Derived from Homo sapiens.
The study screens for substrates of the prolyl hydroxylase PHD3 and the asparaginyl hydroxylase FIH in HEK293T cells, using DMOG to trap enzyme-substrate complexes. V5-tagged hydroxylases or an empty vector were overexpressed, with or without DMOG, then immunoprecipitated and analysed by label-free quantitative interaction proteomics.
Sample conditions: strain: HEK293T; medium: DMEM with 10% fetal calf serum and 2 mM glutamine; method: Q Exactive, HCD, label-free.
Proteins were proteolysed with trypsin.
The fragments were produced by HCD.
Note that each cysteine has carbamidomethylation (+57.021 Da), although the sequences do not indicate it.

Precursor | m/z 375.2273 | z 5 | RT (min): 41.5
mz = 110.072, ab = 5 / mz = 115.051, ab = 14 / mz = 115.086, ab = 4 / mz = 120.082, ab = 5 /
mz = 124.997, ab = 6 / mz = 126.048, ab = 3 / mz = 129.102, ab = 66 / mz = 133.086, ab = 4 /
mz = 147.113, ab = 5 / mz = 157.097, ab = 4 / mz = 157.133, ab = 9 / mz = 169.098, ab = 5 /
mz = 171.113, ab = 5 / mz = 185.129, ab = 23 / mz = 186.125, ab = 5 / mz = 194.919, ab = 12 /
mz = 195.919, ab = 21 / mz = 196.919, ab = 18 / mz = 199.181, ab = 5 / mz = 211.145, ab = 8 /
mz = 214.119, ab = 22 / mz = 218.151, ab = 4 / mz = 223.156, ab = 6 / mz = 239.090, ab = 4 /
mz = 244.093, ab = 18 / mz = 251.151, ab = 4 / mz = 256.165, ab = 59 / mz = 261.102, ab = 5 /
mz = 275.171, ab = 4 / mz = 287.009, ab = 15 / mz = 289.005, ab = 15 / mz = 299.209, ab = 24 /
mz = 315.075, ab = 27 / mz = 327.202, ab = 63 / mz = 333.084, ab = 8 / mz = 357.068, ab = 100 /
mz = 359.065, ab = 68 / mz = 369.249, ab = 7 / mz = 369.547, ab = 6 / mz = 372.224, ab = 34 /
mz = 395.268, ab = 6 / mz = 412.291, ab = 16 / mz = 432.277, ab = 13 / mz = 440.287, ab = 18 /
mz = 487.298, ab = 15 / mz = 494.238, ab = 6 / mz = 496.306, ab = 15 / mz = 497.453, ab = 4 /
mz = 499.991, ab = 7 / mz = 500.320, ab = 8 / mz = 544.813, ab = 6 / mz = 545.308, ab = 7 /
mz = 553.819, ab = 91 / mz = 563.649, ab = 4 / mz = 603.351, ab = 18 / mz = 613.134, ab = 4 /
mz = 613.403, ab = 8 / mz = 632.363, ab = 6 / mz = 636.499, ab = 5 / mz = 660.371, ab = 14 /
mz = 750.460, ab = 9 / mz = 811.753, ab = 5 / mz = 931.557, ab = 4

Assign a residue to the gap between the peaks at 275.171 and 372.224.
The two peaks differ by 97.053; this matches proline (P), residue mass 97.053.

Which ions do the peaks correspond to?
147.113 y1 +K
218.151 y2 +A
275.171 y3 +G
372.224 y4 +P
500.320 y5 +K
613.403 y6 +I
750.460 y7 +H
432.277 y8(2+) +I
496.306 y9(2+) +Q
553.819 y10(2+) +D
369.547 y10(3+)
603.351 y11(2+) +V
660.371 y13(2+) +GG
185.129 b2 +LA
256.165 b3 +A
327.202 b4 +A
440.287 b5 +I
129.102 y1-H2O
544.813 y10-H2O(2+)
545.308 y10-NH3(2+)
157.133 a2
299.209 a4
412.291 a5
115.051 internal GG
157.097 internal GV
171.113 internal LG
214.119 internal AAA
223.156 internal IH-CO
244.093 internal DQ
251.151 internal IH
369.249 internal AAIL
494.238 internal DQIH
110.072 H immonium

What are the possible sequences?
LAAAILGGVDQIHIKPGAK
Match probability: 99%
Close rivals: none found

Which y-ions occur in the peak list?
y1, y2, y3, y4, y5, y6, y7, y8, y9, y10, y11 and y13.